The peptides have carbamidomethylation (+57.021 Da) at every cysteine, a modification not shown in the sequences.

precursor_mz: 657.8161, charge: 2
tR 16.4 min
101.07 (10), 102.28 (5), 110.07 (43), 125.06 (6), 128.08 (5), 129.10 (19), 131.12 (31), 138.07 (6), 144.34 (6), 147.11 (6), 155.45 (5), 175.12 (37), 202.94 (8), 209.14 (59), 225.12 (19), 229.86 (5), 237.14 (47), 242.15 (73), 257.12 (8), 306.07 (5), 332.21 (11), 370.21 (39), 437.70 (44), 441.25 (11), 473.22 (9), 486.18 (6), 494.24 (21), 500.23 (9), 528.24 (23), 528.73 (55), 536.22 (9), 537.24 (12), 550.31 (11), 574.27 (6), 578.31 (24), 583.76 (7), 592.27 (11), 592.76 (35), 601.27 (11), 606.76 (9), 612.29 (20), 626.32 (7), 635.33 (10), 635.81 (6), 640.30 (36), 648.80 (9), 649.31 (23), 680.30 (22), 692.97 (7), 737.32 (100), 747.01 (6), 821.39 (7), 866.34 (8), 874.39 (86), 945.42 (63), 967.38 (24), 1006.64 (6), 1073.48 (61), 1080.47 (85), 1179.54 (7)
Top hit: LQQAHGGETSMR
Confidence: confident, 99%
Calculated monoisotopic mass: 1313.6146 Da | Matched intensity: 64% | From protein: Activating molecule in BECN1-regulated autophagy protein 1 (AMBRA1, Q9C0C7) | Protein's organism: Homo sapiens
Marked peaks:
ion	m/z
Imm-Q	101.07
Imm-H	110.07
y1	175.12
b2-NH3	225.12
b2	242.15
int QQ	257.12
b3	370.21
y8²⁺	437.70
b4	441.25
y9²⁺	473.22
y4	494.24
y10-H2O²⁺	528.24
y10-NH3²⁺	528.73
y10²⁺	537.24
a5	550.31
b5	578.31
y11-H2O²⁺	592.27
y11-NH3²⁺	592.76
y11²⁺	601.27
b6	635.33
parent-H2O²⁺	648.80
parent-NH3²⁺	649.31
y6	680.30
y7	737.32
b8	821.39
y8	874.39
y9	945.42
y10	1073.48

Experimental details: The biological source of the sample is Homo sapiens. Sample details: strain: HEK293T; medium: DMEM with 10% fetal calf serum and 2 mM glutamine; method: Q Exactive, HCD, label-free. Digestion: trypsin. Precursor fragmentation: HCD.